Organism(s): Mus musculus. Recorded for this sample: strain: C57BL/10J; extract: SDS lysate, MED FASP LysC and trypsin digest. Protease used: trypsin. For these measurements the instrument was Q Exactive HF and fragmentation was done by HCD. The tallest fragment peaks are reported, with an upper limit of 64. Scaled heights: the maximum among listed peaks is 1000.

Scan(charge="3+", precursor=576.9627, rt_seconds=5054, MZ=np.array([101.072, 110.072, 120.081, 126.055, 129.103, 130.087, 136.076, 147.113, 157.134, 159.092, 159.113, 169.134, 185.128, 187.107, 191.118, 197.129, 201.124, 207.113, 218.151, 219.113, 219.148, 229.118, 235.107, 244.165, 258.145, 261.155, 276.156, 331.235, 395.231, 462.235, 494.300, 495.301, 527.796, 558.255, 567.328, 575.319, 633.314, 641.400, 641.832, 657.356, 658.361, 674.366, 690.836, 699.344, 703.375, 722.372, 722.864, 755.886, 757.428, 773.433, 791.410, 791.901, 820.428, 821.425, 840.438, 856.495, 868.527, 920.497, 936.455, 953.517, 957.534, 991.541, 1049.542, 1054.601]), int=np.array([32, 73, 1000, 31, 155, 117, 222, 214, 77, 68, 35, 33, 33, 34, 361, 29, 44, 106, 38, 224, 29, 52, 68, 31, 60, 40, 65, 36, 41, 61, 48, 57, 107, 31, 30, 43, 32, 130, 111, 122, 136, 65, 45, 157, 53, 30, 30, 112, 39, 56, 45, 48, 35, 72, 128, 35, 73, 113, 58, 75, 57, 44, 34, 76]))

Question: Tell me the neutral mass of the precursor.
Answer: 1727.866 Da; that is (m/z − 1.00728) times 3.

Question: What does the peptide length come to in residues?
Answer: It has 14 residues.

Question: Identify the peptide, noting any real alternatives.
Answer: FAIDSNQLHQLWEK, 99%

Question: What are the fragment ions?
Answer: 147.113 -> y(1); 276.156 -> y(2); 462.235 -> y(3); 575.319 -> y(4); 703.375 -> y(5); 840.438 -> y(6); 953.517 -> y(7); 641.832 -> y(10)^2; 699.344 -> y(11)^2; 755.886 -> y(12)^2; 791.410 -> y(13)^2; 219.113 -> b(2); 129.103 -> y(1)-H2O; 130.087 -> y(1)-NH3; 258.145 -> y(2)-H2O; 633.314 -> y(10)-NH3^2; 690.836 -> y(11)-NH3^2; 191.118 -> a(2); 157.134 -> internal-AI-CO; 185.128 -> internal-AI; 201.124 -> internal-ID-CO; 229.118 -> internal-ID; 101.072 -> imm Q; 110.072 -> imm H; 120.081 -> imm F; 159.092 -> imm W
Likely also present: YAFVNWINK, 2+, precursor 577.81. Ions: 235.107 -> b(2); 261.155 -> y(2); 674.366 -> y(5); 773.433 -> y(6); 920.497 -> y(7); 991.541 -> y(8)